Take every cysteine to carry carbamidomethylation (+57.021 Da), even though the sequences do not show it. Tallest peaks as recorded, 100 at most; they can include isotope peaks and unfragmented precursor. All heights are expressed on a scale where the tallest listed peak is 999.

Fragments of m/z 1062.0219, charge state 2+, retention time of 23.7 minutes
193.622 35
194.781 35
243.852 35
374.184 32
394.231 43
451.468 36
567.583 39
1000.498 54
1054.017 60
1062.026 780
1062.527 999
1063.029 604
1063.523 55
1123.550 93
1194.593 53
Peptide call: KVESEENIAPQAAHEEVSR - 0.60 / none of these - 0.40
Measured neutral mass: 2122.029 Da
Peak assignments:
1062.527,precursor²⁺ iso1
1062.026,precursor²⁺
1063.029,precursor²⁺ iso2
1123.550,y(10)
1063.523,precursor²⁺ iso3
1000.498,b(9)
1194.593,y(11)

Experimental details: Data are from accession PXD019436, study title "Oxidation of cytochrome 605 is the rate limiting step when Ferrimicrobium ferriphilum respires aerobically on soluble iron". The biological material was derived from Ferrimicrobium acidiphilum DSM 19497. Experimental condition: strain: DSM 19497; material: cells. Digestion protease: trypsin. Mass spectrometer: Orbitrap Fusion. Fragmentation method: HCD.